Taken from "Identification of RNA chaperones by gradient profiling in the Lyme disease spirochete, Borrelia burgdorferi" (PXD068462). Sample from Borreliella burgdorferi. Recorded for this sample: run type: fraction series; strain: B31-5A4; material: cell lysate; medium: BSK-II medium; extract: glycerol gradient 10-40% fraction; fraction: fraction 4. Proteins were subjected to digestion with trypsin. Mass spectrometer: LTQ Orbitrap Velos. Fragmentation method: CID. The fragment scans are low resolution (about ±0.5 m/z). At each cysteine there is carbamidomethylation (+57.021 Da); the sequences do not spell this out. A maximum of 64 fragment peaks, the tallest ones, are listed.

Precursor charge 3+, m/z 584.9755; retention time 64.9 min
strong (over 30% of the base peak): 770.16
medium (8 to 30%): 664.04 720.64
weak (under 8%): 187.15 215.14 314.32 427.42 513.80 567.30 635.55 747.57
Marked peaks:
* 635.55 = y11++
* 664.04 = y12++
* 720.64 = y13++
* 770.16 = y14++
* 215.14 = b2+
* 314.32 = b3+
* 427.42 = b4+
* 187.15 = a2+
Assignment: TIVLGVNDHDINSDLK
Reliability: high, 90%
Mods: none; Formula: C75H125N21O27; Precursor mass error: -0.4 ppm; Bonds covered: 4 of 15; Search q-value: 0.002; Protein: Glyceraldehyde-3-phosphate dehydrogenase (gap, P46795); Location: 131-146; Neutral mass: 1751.905 Da